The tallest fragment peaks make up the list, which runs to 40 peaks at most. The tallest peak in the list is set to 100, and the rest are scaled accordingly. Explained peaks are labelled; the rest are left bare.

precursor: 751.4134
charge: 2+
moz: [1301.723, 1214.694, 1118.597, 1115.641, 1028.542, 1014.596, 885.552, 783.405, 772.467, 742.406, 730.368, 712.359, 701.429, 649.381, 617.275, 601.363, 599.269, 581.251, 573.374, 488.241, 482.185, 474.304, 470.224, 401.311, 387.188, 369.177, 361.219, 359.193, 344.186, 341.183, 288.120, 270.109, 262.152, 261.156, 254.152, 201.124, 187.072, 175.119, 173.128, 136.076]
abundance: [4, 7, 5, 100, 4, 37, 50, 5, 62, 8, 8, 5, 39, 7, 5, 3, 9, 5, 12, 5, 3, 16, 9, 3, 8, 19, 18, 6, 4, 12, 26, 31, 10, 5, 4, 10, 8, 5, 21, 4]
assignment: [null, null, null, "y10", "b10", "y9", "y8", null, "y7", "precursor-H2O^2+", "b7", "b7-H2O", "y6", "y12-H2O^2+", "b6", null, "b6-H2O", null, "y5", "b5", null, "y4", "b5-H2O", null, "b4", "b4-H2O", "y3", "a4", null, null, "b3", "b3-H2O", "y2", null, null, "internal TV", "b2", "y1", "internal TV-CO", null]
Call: ADTVTELAQVIVSR (99%)
Mods: none
Mass error: -1.7 ppm
Source protein: Cytokine-like nuclear factor N-PAC (GLYR1, Q49A26)
Protein's organism: Homo sapiens
Precursor neutral mass: 1500.812 Da
Specificity: one end was not made by the enzyme

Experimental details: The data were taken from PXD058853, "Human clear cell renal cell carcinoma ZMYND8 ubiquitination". This one is from Homo sapiens. Digestion was done with trypsin. Instrument = LTQ Orbitrap Elite. Where isotope peaks gave a fragment's charge, it was converted to its singly charged m/z.